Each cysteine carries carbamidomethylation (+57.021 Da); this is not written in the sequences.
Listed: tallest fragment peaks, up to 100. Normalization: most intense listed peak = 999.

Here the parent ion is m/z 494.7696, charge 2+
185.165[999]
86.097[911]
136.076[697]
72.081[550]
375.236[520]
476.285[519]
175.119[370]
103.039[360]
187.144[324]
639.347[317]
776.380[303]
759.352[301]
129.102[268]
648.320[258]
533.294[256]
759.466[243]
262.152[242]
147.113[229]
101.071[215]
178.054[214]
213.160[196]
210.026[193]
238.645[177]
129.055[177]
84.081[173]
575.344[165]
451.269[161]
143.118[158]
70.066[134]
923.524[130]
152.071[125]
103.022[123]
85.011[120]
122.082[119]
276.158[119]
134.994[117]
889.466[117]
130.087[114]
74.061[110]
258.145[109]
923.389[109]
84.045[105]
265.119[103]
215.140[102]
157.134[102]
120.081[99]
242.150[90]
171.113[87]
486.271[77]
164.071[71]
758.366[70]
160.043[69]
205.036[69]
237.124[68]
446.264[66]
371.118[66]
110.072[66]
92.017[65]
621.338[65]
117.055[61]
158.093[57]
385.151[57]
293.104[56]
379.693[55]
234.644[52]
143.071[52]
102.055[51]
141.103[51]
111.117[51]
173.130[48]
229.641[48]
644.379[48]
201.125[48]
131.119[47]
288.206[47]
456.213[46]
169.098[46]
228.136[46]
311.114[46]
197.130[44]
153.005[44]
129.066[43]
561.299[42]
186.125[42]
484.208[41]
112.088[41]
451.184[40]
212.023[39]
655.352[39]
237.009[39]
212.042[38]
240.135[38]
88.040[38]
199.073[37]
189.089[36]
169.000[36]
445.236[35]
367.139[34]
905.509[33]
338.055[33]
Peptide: VLQDSGLEK - high, 99%
Modified residues: none
Elemental formula: C42H73N11O16
Calculated mass: 987.5237 Da
Error: +1.0 ppm
Bond coverage: 7 of 8
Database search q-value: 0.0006
From protein: Endoplasmic reticulum chaperone BiP (KAR2, P16474)
Protein's organism: Saccharomyces cerevisiae
Neutral mass: 987.525 Da
Identified fragments:
ion	m/z
y(1)	147.11
y(2)	276.16
y(4)	446.26
y(5)	533.29
y(6)	648.32
y(7)	776.38
y(8)	889.47
y(8)²⁺	445.24
b(2)	213.16
y(1)-H2O	129.10
y(1)-NH3	130.09
y(2)-H2O	258.15
y(7)-H2O	758.37
y(7)-NH3	759.35
y(7)-H2O²⁺	379.69
a(2)	185.17
Imm-V	72.08
Imm-E-H2O	84.05
Imm-K-NH3	84.08
Imm-L/I	86.10
Imm-D	88.04
Imm-Q	101.07
Imm-E	102.06

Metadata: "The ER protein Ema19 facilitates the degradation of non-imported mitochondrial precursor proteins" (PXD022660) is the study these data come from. Species in the dataset: Chlamydomonas reinhardtii and Saccharomyces cerevisiae. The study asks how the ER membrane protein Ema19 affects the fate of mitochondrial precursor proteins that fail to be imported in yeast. Experimental condition: material: cell lysate; medium: full medium with 2% glucose; extract: GFP-Trap co-immunoprecipitation, on-bead tryptic digest. Proteins were proteolysed with trypsin. Analysis was carried out on Q Exactive HF. These are deconvoluted peaks, so an ion of higher charge, the precursor included, can appear at its 1+ m/z.